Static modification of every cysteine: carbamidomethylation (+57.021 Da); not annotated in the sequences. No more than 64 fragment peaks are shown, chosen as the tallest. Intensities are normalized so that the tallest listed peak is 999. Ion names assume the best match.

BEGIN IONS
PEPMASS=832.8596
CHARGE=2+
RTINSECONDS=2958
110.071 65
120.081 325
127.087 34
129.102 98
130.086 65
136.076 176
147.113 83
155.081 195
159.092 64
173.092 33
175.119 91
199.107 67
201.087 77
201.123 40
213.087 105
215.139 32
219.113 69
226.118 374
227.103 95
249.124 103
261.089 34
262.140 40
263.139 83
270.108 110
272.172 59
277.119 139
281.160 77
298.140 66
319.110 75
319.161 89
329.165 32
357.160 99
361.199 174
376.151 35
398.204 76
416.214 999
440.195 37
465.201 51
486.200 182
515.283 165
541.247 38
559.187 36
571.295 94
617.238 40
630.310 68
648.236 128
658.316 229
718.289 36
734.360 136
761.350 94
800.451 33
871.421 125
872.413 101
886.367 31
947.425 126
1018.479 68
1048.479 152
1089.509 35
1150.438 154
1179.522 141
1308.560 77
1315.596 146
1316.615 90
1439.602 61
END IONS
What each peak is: 147.11: y1, 262.14: y2, 319.16: y3, 416.21: y4, 515.28: y5, 630.31: y6, 761.35: y7, 947.43: y8, 1048.48: y9, 1179.52: y10, 1308.56: y11, 1439.60: y12, 155.08: b2, 226.12: b3, 357.16: b4, 486.20: b5, 617.24: b6, 718.29: b7, 1150.44: b10, 129.10: y1-18, 130.09: y1-17, 398.20: y4-18, 886.37: b8-18, 127.09: a2, 329.17: a4, 261.09: int(ME), 270.11: int(PGD), 159.09: imm. W
Candidate peptides:
1) PGAMEMTWMDVPGDK [0.99]
Mods: none; Elemental formula: C71H109N17O23S3; Calculated monoisotopic mass: 1663.7044 Da; Mass error: +0.1 ppm; Explained intensity: 53%; Cleavages seen: 13 of 14; Protein match: Vacuolar protein sorting-associated protein 4A (VPS4A, Q9UN37); Location: 382-396; Order not shown by the fragments: P1-G2

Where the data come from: The sample is from Homo sapiens. Fragmentation: HCD.